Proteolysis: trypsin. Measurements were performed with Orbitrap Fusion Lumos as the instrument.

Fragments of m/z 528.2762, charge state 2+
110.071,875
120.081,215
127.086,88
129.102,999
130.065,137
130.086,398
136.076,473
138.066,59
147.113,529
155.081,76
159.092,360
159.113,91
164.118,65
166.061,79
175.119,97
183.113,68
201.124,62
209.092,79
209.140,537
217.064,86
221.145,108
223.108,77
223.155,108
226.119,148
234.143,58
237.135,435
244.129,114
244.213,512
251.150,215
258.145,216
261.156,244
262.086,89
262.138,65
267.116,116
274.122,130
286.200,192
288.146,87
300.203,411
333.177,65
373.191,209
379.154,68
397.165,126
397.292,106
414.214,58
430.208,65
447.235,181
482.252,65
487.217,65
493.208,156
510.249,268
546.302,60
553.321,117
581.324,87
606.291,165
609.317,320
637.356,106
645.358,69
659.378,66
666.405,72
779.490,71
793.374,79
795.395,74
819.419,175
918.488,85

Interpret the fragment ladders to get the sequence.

The neutral mass is 1054.538 Da for the 2+ precursor at m/z 528.2762.

With water plus a proton (19.018) as the starting point, the y ladder from the C-terminus reads:
y1 147.113: +128.095 = K
y2 261.156: +114.043 = N
y3 447.235: +186.079 = W
y4 546.302: +99.067 = V
y6 819.419: +273.117 = maybe C(+57.02) + L/I, or S + W; order not shown
y7 918.488: +99.069 = V
Subtract the last y ion from the whole peptide (MH+): 137.06 = H

The b series goes from the N-terminus, and its starting value is a proton (1.007):
b2 237.135: +236.128 = maybe H + V; order not shown
b3 397.165: +160.030 = C(+57.02)
b4 510.249: +113.084 = L/I
b5 609.317: +99.068 = V
b6 795.395: +186.078 = W
From: last b ion; to: whole peptide (MH+ - H2O); difference: 242.14 = maybe E + L/I, or K + N; order not shown

The match is HVC(cam)IVWNK (calculated mass 1054.538 Da). The ladders do not distinguish L from I.

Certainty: confident, 99%
Peak assignments:
147.113	y1+
261.156	y2+
447.235	y3+
546.302	y4+
819.419	y6+
918.488	y7+
237.135	b2+
397.165	b3+
510.249	b4+
609.317	b5+
795.395	b6+
129.102	y1-H2O+
130.086	y1-NH3+
244.129	y2-NH3+
430.208	y3-NH3+
379.154	b3-H2O+
209.140	a2+
482.252	a4+
581.324	a5+
274.122	internal-C(cam)I
373.191	internal-VC(cam)I
110.071	Imm-H
159.092	Imm-W